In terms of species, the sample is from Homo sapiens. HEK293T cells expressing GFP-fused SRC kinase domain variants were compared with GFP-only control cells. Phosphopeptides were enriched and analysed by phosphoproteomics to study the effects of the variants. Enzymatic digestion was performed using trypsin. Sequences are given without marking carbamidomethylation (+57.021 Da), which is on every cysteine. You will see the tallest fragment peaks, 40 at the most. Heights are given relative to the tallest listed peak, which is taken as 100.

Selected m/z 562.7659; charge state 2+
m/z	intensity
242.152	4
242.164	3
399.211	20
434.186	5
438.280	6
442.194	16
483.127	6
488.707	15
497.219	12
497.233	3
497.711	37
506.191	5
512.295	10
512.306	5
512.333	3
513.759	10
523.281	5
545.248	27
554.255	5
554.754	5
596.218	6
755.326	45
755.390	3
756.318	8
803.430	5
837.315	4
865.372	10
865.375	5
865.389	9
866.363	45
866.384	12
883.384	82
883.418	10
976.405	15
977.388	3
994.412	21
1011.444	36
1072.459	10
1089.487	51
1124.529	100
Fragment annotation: b2+ = 242.15, y3+ = 399.21, y6++ = 442.19, y7-H2O++ = 497.22, y7-NH3++ = 497.71, y4+ = 512.30, prec-NH3++ = 554.26, prec-NH3++ isotope = 554.75, b4-NH3+ = 596.22, y5+ = 755.33, y6-H2O+ = 865.37, y6-NH3+ = 866.36, y6+ = 883.38, y7-NH3+ = 994.41, y7+ = 1011.44, prec+ = 1124.53
Best hit: IQQY[Phospho]ISHR
Chance of being right: 0.99
Lower-ranked matches: nothing close
Modified residues: phosphorylation on Y4
Calculated monoisotopic mass: 1123.5176 Da
Error: -0.3 ppm
Bond coverage: 5 of 7
Protein match: Endoribonuclease LACTB2 (LACTB2, Q53H82)
Position in protein: 210-217
Organism: Homo sapiens
Residues whose order the peaks leave open: S6-R8